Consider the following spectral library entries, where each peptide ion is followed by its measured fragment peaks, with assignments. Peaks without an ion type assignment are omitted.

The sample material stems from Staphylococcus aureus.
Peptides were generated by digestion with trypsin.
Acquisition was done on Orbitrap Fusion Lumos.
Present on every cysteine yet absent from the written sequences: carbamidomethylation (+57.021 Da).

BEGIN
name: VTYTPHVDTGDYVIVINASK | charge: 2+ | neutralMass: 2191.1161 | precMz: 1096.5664
#m/z, Relative [%], Ion
110.071, 3, immonium H
129.102, 5, y1-H2O
136.075, 20, immonium Y
147.113, 4, y1
201.123, 7, b2
207.124, 8, PH-CO internal
216.132, 6, y2-H2O
228.133, 4, IN internal
234.145, 16, y2
235.119, 29, PH internal
237.124, 4, TY-CO internal
265.118, 10, TY internal
305.182, 12, y3
334.187, 12, PHV internal
346.176, 14, b3-H2O
398.241, 6, VINA internal
402.197, 9, y4-NH3
419.225, 31, y4
465.235, 7, b4
532.308, 23, y5
631.380, 20, y6
675.301, 6, b12^2
699.344, 14, b6
744.464, 11, y7
798.413, 10, b7
913.448, 7, b8
1178.636, 10, y11
1186.532, 31, b11
1279.705, 12, y12
1349.596, 34, b12
1394.717, 46, y13
1448.664, 60, b13
1493.782, 42, y14
1561.754, 42, b14
1630.860, 23, y15
1660.808, 28, b15
1727.894, 100, y16
END
How sure: 99%

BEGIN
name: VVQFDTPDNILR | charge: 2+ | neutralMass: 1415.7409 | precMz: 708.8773
#m/z, Relative [%], Ion
120.080, 6, immonium F
171.149, 27, a2
175.118, 7, y1
189.086, 5, DT-CO internal
199.070, 5, DT-H2O internal
199.144, 14, b2
200.138, 4, VQ-CO internal
217.082, 3, DT internal
228.134, 8, VQ internal
288.205, 6, y2
327.129, 4, PDN internal
327.202, 15, b3
364.206, 8, y6^2
515.330, 20, y4
727.410, 76, y6
828.456, 63, y7
925.475, 6, y8-H2O
943.484, 61, y8
1090.552, 100, y9
1200.603, 41, y10-H2O
1201.611, 53, y10-H2O isotope
1218.613, 45, y10
END
How sure: 99%

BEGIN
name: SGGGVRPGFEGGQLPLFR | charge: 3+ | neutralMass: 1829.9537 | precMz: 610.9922
#m/z, Relative [%], Ion
117.065, 4, a2
120.080, 2, immonium F
145.060, 8, b2
175.118, 4, y1
186.086, 3, GQ internal
202.081, 2, b3
211.143, 2, LP internal
243.108, 3, GGQ internal
259.102, 2, b4
302.149, 2, PGF internal
305.161, 2, y2-NH3
322.186, 3, y2
330.177, 3, a5
358.171, 1, b5
431.192, 2, PGFE internal
435.270, 4, y3
514.274, 8, b6
515.293, 7, y4-NH3
532.324, 100, y4
584.773, 1, b13-H2O^2
645.409, 22, y5
650.322, 1, b14^2
650.835, 1, y12-NH3^2
668.349, 4, b8
756.433, 1, y6-NH3
773.464, 6, y6
786.932, 2, y14^2
815.425, 16, b9
830.487, 8, y7
870.482, 2, y8-NH3
887.510, 24, y8
916.465, 5, a10
944.460, 23, b10
1001.482, 9, b11
1016.549, 4, y9
1030.512, 2, a12
1058.503, 20, b12
1158.563, 11, a13
1186.561, 29, b13
1271.646, 7, a14
1299.641, 2, b14
1300.655, 3, y12-NH3
1317.695, 3, y12
1455.770, 4, y13-H2O
1473.796, 12, y13
1669.890, 9, y16-NH3
1686.909, 66, y16
1725.915, 4, y17-H2O
1743.930, 43, y17
END
How sure: 99%

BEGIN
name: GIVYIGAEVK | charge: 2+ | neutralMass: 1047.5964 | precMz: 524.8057
#m/z, Relative [%], Ion
129.066, 1, GA internal
129.102, 1, y1-H2O
130.086, 1, y1-NH3
136.076, 8, immonium Y
143.118, 41, a2
147.113, 4, y1
171.113, 30, b2
235.144, 14, VY-CO internal
242.150, 2, IGA internal
246.181, 10, y2
249.160, 5, YI-CO internal
258.109, 8, GAE internal
263.139, 11, VY internal
270.182, 22, b3
277.155, 3, YI internal
334.174, 3, YIG internal
357.176, 5, GAEV internal
357.216, 3, y3-H2O
371.193, 6, IGAE internal
375.225, 6, y3
433.246, 3, b4
446.262, 6, y4
503.283, 52, y5
616.367, 64, y6
779.430, 100, y7
878.497, 60, y8
END
How sure: 99%